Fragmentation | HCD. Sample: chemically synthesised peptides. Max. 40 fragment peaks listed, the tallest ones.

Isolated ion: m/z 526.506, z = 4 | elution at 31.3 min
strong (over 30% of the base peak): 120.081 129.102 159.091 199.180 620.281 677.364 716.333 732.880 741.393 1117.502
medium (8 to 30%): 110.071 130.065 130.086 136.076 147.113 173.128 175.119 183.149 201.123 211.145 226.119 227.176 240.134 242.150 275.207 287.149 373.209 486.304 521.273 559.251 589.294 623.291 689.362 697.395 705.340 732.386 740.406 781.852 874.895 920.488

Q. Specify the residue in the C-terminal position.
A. Residue: lysine (K).

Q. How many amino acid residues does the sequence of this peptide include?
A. Length: 18 residues.

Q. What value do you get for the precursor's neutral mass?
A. The value is 2101.995 Da, the product of (m/z − 1.00728) and 4.

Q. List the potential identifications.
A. LLQWMGEKPGEEGEEDKK, very high

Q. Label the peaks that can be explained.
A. 129.102 (y1-H2O), 130.086 (y1-NH3), 147.113 (y1), 159.091 (imm(W)), 199.180 (a2), 227.176 (b2), 275.207 (y2), 373.209 (y3-NH3), 559.251 (y10^2+), 705.340 (y6), 716.333 (y13^2+), 781.852 (y14^2+), 874.895 (y15^2+), 1117.502 (y10)

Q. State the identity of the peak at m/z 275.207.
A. The ion at m/z 275.207 is y2, corresponding to the last 2 residues (KK), charge 1+.

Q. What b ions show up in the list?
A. b2.